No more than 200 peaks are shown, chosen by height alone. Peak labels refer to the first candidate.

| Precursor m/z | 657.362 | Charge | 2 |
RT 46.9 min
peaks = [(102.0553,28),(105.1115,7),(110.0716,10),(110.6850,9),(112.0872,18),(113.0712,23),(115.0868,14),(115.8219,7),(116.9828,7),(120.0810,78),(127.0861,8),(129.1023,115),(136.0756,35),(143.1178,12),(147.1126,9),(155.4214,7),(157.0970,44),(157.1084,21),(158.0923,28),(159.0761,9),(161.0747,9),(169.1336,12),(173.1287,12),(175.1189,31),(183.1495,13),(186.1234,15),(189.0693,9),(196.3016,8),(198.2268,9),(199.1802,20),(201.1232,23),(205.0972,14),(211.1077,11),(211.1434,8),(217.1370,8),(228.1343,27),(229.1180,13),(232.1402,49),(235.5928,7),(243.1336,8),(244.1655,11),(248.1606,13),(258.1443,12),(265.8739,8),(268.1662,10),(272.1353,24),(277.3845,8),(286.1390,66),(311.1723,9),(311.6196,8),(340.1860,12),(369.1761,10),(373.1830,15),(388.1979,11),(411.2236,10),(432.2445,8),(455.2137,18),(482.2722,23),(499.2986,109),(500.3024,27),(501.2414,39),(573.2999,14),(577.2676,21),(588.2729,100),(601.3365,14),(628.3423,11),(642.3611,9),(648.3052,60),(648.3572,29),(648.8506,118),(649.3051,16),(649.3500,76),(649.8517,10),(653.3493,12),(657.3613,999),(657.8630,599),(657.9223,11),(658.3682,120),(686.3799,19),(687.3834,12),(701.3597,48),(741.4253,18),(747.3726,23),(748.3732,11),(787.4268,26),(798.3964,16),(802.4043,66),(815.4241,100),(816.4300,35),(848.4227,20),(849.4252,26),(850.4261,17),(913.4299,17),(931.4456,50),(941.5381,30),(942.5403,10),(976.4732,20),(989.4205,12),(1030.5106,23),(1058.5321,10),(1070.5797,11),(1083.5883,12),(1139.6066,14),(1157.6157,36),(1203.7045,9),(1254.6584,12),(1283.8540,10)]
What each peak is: 102.0553 imm E, 112.0872 imm R-NH3, 157.1084 y_1-H2O+, 158.0923 y_1-NH3+, 175.1189 y_1+, 228.1343 internal LGG, 232.1402 y_2+, 268.1662 internal PLG, 272.1353 y_3-NH3+, 340.1860 internal IEP, 373.1830 b_3+, 482.2722 y_5-NH3+, 499.2986 y_5+, 500.3024 y_5+ iso1, 573.2999 b_5+, 628.3423 y_6+, 648.3572 prec-H2O++, 648.8506 prec-NH3++, 649.3500 prec-NH3++ iso1, 649.8517 prec-NH3++ iso2, 657.3613 prec++, 657.8630 prec++ iso1, 658.3682 prec++ iso2, 686.3799 b_6+, 687.3834 b_6+ iso1, 741.4253 y_7+, 787.4268 a_7+, 798.3964 b_7-NH3+, 815.4241 b_7+, 816.4300 b_7+ iso1, 941.5381 y_9+, 942.5403 y_9+ iso1, 1070.5797 y_10+, 1139.6066 b_11+, 1157.6157 y_11+
Sequence: RSESLIEPLGGR [high, 99%]
Formula: C55H96N18O19 | Calculated monoisotopic mass: 1312.7099 Da | Intensity explained: 65% | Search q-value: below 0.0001 | Taxon: Dicentrarchus labrax | Order taken from the database: S4-L5, P8-G10

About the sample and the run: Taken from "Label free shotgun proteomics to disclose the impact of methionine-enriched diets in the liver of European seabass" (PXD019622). Sample species: Dicentrarchus labrax. Digestion was done with trypsin. Run on Q Exactive.